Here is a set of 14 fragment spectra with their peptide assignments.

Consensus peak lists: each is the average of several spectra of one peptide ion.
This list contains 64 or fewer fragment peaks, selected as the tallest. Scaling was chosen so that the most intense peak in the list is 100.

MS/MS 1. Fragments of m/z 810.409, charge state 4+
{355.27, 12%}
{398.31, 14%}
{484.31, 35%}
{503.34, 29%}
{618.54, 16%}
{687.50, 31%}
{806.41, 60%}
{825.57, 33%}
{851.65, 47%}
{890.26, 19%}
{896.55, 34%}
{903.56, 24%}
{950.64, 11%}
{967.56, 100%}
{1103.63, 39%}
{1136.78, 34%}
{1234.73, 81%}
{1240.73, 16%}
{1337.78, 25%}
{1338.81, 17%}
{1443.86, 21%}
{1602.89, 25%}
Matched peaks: 503.34 [y5]; 903.56 [y9]; 1103.63 [y11 +AE]; 1240.73 [y12 +H]; 1337.78 [y13 +P]; 1602.89 [y16 +PPA]; 1136.78 [y23²⁺]; 355.27 [b3 +KPE]; 825.57 [b9]; 896.55 [b10 +A]; 967.56 [b11 +A]; 484.31 [b11²⁺]; 1234.73 [b14 +PAV]; 398.31 [y4-H2O]; 890.26 [y18-H2O²⁺]; 950.64 [b11-NH3]; 1338.81 [y13 isotope]
Sequence: KPEDAAAAAAAPAVHAPPPPAPHAEVDVSSPDGK
Confidence: 0.90
Monoisotopic mass: 3237.6055 Da
Explained intensity: 76%
Bond coverage: 11 of 33

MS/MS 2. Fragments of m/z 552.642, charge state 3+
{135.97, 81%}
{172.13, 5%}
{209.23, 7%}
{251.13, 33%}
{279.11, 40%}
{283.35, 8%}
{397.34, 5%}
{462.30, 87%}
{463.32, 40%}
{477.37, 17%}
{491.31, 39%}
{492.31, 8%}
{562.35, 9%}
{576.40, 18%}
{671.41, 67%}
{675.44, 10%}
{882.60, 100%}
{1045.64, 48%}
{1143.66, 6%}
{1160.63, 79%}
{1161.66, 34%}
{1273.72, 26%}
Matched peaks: 462.30 [y4]; 882.60 [y8]; 1045.64 [y9 +Y]; 1160.63 [y10 +D]; 1273.72 [y11 +L]; 1143.66 [y10-NH3]; 135.97 [Y immonium]; 1161.66 [y10 isotope]
Sequence: GLIVLDYLVAHGTER
Confidence: 0.90
Monoisotopic mass: 1654.9043 Da
Explained intensity: 60%
Bond coverage: 5 of 14

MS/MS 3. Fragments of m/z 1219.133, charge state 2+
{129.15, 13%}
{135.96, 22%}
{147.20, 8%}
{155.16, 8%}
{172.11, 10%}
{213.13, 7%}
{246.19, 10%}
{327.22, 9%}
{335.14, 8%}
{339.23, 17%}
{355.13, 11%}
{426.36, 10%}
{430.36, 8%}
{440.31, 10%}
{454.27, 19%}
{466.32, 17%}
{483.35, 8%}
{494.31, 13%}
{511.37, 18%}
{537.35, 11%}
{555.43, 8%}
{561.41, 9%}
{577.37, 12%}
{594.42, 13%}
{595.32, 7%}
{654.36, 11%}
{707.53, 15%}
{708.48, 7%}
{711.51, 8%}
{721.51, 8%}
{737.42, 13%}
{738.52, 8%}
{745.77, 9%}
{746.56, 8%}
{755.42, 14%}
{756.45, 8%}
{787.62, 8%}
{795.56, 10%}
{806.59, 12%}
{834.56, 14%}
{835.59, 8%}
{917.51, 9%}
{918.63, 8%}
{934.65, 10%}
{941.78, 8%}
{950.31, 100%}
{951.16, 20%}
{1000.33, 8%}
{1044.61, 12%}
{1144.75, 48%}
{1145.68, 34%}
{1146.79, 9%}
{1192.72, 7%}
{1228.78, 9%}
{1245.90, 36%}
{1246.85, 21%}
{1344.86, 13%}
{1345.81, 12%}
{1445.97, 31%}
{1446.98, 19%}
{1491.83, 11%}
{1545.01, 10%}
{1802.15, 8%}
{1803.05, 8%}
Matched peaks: 147.20 [y1 +K]; 246.19 [y2 +V]; 466.32 [y4 +GY]; 594.42 [y5 +Q]; 707.53 [y6 +L]; 806.59 [y7 +V]; 934.65 [y8 +Q]; 1144.75 [y10 +PL]; 1245.90 [y11 +T]; 1344.86 [y12 +V]; 1445.97 [y13 +T]; 1545.01 [y14 +V]; 1802.15 [y16 +PC(cam)]; 950.31 [y17²⁺ +P]; 172.11 [b2 +GN]; 335.14 [b3 +Y]; 1192.72 [b11]; 129.15 [y1-H2O]; 577.37 [y5-NH3]; 917.51 [y8-NH3]; 1228.78 [y11-NH3]; 155.16 [b2-NH3]; 454.27 [a4]; 511.37 [a5]; 708.48 [y6 isotope]; 1145.68 [y10 isotope]; 1246.85 [y11 isotope]; 1345.81 [y12 isotope]; 1446.98 [y13 isotope]; 1803.05 [y16 isotope]
Sequence: GNYFGPPC(cam)VTVTPLQVLQGYVK
Confidence: 0.99
Monoisotopic mass: 2436.2512 Da
Explained intensity: 61%
Bond coverage: 16 of 21

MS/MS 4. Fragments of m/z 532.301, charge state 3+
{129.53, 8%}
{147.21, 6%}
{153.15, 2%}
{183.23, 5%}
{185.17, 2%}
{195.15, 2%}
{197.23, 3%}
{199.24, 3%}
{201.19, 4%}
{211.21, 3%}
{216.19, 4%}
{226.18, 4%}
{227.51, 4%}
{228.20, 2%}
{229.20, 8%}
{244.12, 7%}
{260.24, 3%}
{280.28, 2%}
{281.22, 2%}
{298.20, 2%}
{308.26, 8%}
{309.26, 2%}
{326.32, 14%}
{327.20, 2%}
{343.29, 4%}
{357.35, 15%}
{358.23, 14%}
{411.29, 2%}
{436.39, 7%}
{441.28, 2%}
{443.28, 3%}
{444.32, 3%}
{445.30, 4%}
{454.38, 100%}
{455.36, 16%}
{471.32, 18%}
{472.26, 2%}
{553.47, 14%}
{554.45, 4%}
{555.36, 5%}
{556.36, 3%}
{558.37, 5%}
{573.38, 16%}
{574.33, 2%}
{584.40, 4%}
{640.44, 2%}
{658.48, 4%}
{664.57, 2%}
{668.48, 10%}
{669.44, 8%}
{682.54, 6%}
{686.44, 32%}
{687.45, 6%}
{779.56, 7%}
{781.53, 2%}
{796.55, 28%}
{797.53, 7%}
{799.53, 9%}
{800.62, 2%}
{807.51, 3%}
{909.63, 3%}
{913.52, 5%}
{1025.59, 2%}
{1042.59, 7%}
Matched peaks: 147.21 [y1 +K]; 260.24 [y2 +I]; 357.35 [y3 +P]; 454.38 [y4 +P]; 553.47 [y5 +V]; 682.54 [y6 +E]; 796.55 [y7 +N]; 909.63 [y8 +I]; 216.19 [b2 +KS]; 573.38 [b5 +PME]; 686.44 [b6 +L]; 799.53 [b7 +I]; 913.52 [b8 +N]; 1042.59 [b9 +E]; 436.39 [y4-H2O]; 664.57 [y6-H2O]; 779.56 [y7-NH3]; 199.24 [b2-NH3]; 555.36 [b5-H2O]; 781.53 [b7-H2O]; 1025.59 [b9-NH3]; 658.48 [a6]; 668.48 [b12²⁺ or b6-H2O]; 554.45 [y5 isotope]; 574.33 [b5 isotope]; 687.45 [b6 isotope]; 797.53 [y7 isotope]; 800.62 [b7 isotope]
Sequence: KSPMELINEVPPIK
Confidence: 0.99
Monoisotopic mass: 1593.8800 Da
Explained intensity: 63%
Bond coverage: 10 of 13

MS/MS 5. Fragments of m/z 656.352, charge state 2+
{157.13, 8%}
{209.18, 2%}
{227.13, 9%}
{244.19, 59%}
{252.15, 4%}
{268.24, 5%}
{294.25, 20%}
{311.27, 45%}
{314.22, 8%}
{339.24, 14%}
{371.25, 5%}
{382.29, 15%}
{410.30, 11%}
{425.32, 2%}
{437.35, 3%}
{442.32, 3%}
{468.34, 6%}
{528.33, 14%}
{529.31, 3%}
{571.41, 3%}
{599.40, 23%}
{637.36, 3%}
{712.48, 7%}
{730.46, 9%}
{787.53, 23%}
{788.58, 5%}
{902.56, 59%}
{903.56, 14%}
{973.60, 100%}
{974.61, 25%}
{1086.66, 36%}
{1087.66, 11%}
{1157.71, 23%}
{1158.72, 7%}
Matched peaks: 244.19 [y2 +PK]; 787.53 [y7]; 902.56 [y8 +D]; 973.60 [y9 +A]; 1086.66 [y10 +L]; 1157.71 [y11 +A]; 339.24 [b4]; 410.30 [b5 +A]; 227.13 [y2-NH3]; 209.18 [b3-NH3]; 311.27 [a4]; 382.29 [a5]; 788.58 [y7 isotope]; 903.56 [y8 isotope]; 974.61 [y9 isotope]; 1087.66 [y10 isotope]; 1158.72 [y11 isotope]
Sequence: GPALADVLAEMPK
Confidence: 0.99
Monoisotopic mass: 1310.6904 Da
Explained intensity: 79%
Bond coverage: 6 of 12

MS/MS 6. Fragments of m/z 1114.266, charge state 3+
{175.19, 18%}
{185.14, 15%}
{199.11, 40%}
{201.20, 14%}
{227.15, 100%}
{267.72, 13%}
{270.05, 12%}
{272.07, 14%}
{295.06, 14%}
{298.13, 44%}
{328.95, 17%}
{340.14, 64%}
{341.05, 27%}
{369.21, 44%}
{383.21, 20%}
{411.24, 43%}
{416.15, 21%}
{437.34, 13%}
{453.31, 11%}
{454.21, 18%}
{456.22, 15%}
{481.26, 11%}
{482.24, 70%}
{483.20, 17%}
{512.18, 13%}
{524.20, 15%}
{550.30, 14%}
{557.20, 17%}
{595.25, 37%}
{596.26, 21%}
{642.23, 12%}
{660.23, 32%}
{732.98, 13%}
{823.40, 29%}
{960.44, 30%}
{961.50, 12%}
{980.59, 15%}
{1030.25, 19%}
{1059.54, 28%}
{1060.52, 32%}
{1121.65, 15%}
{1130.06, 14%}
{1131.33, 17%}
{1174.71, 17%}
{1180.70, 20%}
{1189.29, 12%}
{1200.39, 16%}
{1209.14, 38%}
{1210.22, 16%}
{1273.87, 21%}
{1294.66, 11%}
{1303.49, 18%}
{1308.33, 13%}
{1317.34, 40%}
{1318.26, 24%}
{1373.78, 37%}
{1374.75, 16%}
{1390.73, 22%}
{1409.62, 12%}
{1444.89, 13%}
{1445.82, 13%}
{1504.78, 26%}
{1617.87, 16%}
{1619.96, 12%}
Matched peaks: 175.19 [y1 +R]; 416.15 [y4 +GAL]; 660.23 [y6 +ML]; 823.40 [y7 +Y]; 960.44 [y8 +H]; 1059.54 [y9 +V]; 1174.71 [y10 +D]; 1303.49 [y11 +E]; 1390.73 [y12 +S]; 1504.78 [y13 +N]; 1617.87 [y14 +L]; 980.59 [y17²⁺ +DNL]; 1030.25 [y18²⁺ +V]; 1130.06 [y20²⁺ +TV]; 1180.70 [y21²⁺ +T]; 1209.14 [y22²⁺ +G]; 1273.87 [y23²⁺ +E]; 1317.34 [y24²⁺ +S]; 1373.78 [y25²⁺ +L]; 1409.62 [y26²⁺ +A]; 1444.89 [y27²⁺ +A]; 227.15 [b2 +IL]; 340.14 [b3 +L]; 453.31 [b4 +L]; 524.20 [b5 +A]; 595.25 [b6 +A]; 298.13 [b6²⁺]; 270.05 [y2-H2O]; 512.18 [y5-NH3]; 1308.33 [y24-H2O²⁺]; 199.11 [a2]; 642.23 [y6-H2O or b13²⁺]; 961.50 [y8 isotope]
Sequence: ILLLAALSEGTTVVDNLLNSEDVHYMLGALR
Confidence: 0.99
Monoisotopic mass: 3339.7748 Da
Explained intensity: 58%
Bond coverage: 23 of 30

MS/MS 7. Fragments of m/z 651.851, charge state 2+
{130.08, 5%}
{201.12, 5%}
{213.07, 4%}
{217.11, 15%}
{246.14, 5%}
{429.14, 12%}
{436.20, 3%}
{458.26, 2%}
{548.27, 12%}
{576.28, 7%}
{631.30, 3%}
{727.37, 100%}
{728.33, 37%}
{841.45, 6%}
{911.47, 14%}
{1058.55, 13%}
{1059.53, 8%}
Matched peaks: 246.14 [y2 +AR]; 727.37 [y9]; 911.47 [y11 +AL]; 1058.55 [y12 +F]; 576.28 [b5]; 841.45 [b9-NH3]; 217.11 [a2]; 548.27 [a5]; 728.33 [y9 isotope]; 1059.53 [y12 isotope]
Sequence: FPFALPGAGAGAAR
Confidence: 0.90
Monoisotopic mass: 1301.6881 Da
Explained intensity: 86%
Bond coverage: 4 of 13

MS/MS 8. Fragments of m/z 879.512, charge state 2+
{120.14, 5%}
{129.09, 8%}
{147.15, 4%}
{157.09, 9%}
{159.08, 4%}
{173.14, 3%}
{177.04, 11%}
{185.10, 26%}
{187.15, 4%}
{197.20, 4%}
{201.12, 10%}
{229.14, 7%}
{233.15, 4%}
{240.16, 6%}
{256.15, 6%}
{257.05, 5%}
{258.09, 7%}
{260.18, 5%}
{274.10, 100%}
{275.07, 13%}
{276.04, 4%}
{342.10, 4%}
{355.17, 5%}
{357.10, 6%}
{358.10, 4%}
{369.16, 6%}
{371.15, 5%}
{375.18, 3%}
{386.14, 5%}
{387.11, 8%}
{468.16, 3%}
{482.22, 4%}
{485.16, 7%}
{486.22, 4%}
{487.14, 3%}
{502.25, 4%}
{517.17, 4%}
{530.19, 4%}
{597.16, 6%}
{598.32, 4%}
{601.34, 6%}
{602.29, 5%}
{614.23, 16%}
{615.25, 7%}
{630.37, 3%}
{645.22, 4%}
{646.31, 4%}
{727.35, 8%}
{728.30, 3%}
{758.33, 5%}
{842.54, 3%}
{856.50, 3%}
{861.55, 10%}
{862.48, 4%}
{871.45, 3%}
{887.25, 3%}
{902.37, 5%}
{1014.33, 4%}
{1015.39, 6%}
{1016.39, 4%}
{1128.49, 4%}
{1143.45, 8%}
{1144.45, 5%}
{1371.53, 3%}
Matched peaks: 147.15 [y1 +K]; 260.18 [y2 +L]; 375.18 [y3 +D]; 517.17 [y5 +AA]; 902.37 [y8 +QQE]; 1015.39 [y9 +I]; 1128.49 [y10 +L]; 355.17 [b3 +KLI]; 502.25 [b4 +F]; 630.37 [b5 +Q]; 856.50 [b7 +LI]; 129.09 [y1-H2O]; 120.14 [F immonium]; 1016.39 [y9 isotope]
Sequence: KLIFQLIQQEAADLK
Confidence: 0.90
Monoisotopic mass: 1757.0087 Da
Explained intensity: 13%
Bond coverage: 9 of 14

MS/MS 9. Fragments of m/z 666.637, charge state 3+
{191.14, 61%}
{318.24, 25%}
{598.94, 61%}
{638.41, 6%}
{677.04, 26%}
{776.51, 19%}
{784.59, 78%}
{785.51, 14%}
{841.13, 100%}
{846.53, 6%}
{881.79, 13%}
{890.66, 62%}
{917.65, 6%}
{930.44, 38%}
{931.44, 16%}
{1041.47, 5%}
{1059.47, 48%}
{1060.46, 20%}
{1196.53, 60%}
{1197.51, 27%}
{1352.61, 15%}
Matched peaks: 930.44 [y7]; 1059.47 [y8 +E]; 1196.53 [y9 +H]; 598.94 [y9²⁺]; 1352.61 [y11 +GV]; 677.04 [y11²⁺]; 784.59 [y13²⁺ +NT]; 841.13 [y14²⁺ +L]; 890.66 [y15²⁺ +V]; 318.24 [b3 +FAV]; 1041.47 [y8-H2O]; 191.14 [a2]; 881.79 [y15-H2O²⁺ or y15-NH3²⁺]; 931.44 [y7 isotope]; 1060.46 [y8 isotope]; 1197.51 [y9 isotope]
Sequence: FAVLNTGVHEC(cam)QSC(cam)GYR
Confidence: 0.90
Monoisotopic mass: 1996.8884 Da
Explained intensity: 93%
Bond coverage: 7 of 16

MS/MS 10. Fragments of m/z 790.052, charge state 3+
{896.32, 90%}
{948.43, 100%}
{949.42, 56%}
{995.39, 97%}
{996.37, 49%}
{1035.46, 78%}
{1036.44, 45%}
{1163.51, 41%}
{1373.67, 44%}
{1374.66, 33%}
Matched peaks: 948.43 [y8]; 1035.46 [y9 +S]; 1163.51 [y10 +Q]; 1373.67 [y12 +PL]; 896.32 [b8]; 995.39 [b9 +V]; 949.42 [y8 isotope]; 996.37 [b9 isotope]; 1036.44 [y9 isotope]; 1374.66 [y12 isotope]
Sequence: HSLNEGEEVPLQSPESLEAFR
Confidence: 0.90
Monoisotopic mass: 2367.1343 Da
Explained intensity: 100%
Bond coverage: 5 of 20

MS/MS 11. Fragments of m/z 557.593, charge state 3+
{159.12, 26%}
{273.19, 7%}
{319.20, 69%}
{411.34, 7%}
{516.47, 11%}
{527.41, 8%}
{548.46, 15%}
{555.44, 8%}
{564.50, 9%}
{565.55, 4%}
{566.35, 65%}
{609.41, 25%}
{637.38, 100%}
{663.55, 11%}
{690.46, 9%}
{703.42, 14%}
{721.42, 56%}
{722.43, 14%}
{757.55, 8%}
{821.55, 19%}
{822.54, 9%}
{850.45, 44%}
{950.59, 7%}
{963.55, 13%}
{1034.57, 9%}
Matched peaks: 319.20 [y3 +N(deam)GK]; 721.42 [y6 +TWD]; 850.45 [y7 +E]; 963.55 [y8 +L]; 1034.57 [y9 +A]; 566.35 [b5]; 637.38 [b6 +A]; 821.55 [b8 +AL]; 411.34 [b8²⁺]; 950.59 [b9 +E]; 703.42 [y6-H2O]; 690.46 [b7-H2O]; 609.41 [a6]; 159.12 [W immonium]; 722.43 [y6 isotope]; 822.54 [b8 isotope]
Sequence: HAEEVAALETWDN(deam)GK
Confidence: 0.90
Monoisotopic mass: 1669.7584 Da
Explained intensity: 86%
Bond coverage: 6 of 14

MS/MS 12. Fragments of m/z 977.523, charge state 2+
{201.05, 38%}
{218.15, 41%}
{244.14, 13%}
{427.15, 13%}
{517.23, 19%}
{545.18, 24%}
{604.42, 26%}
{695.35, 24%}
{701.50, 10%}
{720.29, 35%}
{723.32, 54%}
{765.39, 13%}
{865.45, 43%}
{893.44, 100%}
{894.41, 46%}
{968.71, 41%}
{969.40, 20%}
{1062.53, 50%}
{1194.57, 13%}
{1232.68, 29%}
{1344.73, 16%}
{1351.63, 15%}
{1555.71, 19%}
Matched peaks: 218.15 [y2 +AK]; 517.23 [y5 +VAE]; 604.42 [y6 +S]; 865.45 [y8 +FN]; 1344.73 [y13]; 723.32 [b7]; 893.44 [b9 +GL]; 545.18 [b11²⁺ +PV]; 695.35 [a7]; 968.71 [precursor-H2O²⁺]; 969.40 [precursor-NH3²⁺]; 894.41 [b9 isotope]
Sequence: KGGTEHLGLPVFNSVAEAK
Confidence: 0.90
Monoisotopic mass: 1953.0320 Da
Explained intensity: 65%
Bond coverage: 7 of 18

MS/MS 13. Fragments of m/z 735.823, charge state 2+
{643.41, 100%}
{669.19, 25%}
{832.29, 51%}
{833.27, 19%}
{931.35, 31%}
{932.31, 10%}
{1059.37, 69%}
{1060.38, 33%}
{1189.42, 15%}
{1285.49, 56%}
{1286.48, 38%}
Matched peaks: 669.19 [y5]; 832.29 [y6 +Y]; 931.35 [y7 +V]; 1059.37 [y9 +GA]; 1285.49 [y11 +PE]; 643.41 [y11²⁺]; 833.27 [y6 isotope]; 932.31 [y7 isotope]; 1060.38 [y9 isotope]; 1286.48 [y11 isotope]
Sequence: GQPEGAVYDYEDK
Confidence: 0.90
Monoisotopic mass: 1469.6311 Da
Explained intensity: 97%
Bond coverage: 5 of 12

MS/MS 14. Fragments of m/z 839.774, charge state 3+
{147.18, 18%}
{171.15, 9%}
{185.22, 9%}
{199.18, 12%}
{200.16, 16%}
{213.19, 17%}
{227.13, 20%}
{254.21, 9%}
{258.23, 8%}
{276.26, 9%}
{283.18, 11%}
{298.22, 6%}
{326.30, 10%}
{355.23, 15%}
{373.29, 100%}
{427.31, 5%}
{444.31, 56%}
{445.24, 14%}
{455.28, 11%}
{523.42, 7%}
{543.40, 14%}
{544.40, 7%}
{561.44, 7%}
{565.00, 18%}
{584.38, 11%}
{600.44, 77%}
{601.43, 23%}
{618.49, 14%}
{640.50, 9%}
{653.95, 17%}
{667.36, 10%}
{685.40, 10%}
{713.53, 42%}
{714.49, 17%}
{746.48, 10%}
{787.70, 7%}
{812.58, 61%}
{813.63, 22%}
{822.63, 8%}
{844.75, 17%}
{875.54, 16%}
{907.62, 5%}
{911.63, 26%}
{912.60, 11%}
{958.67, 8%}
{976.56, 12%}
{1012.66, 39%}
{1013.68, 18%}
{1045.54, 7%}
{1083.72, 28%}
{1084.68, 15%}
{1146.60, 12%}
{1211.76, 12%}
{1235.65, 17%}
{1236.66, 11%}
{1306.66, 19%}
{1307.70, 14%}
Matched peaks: 147.18 [y1 +K]; 276.26 [y2 +E]; 373.29 [y3 +P]; 444.31 [y4 +A]; 543.40 [y5 +V]; 600.44 [y6 +G]; 713.53 [y7 +L]; 812.58 [y8 +V]; 911.63 [y9 +V]; 1012.66 [y10 +T]; 1083.72 [y11 +A]; 1211.76 [y12 +Q]; 746.48 [b6]; 875.54 [b7 +E]; 976.56 [b8 +T]; 1235.65 [b11 +STA]; 618.49 [b11²⁺]; 1306.66 [b12 +A]; 653.95 [b12²⁺]; 258.23 [y2-H2O]; 355.23 [y3-H2O]; 427.31 [y4-NH3]; 1045.54 [b9-H2O]; 523.42 [b9-H2O²⁺]; 1146.60 [b10-H2O]; 445.24 [y4 isotope]; 544.40 [y5 isotope]; 601.43 [y6 isotope]; 714.49 [y7 isotope]; 813.63 [y8 isotope]; 912.60 [y9 isotope]; 1013.68 [y10 isotope]; 1084.68 [y11 isotope]; 1236.66 [b11 isotope]; 1307.70 [b12 isotope]
Sequence: KYPDLEETSTAAQATVVLGVAPEK
Confidence: 0.99
Monoisotopic mass: 2516.3010 Da
Explained intensity: 77%
Bond coverage: 16 of 23

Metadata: Taxon: Zea mays. Fragment ions were generated by HCD. Fragments were measured at unit resolution, so match them within 0.5 m/z.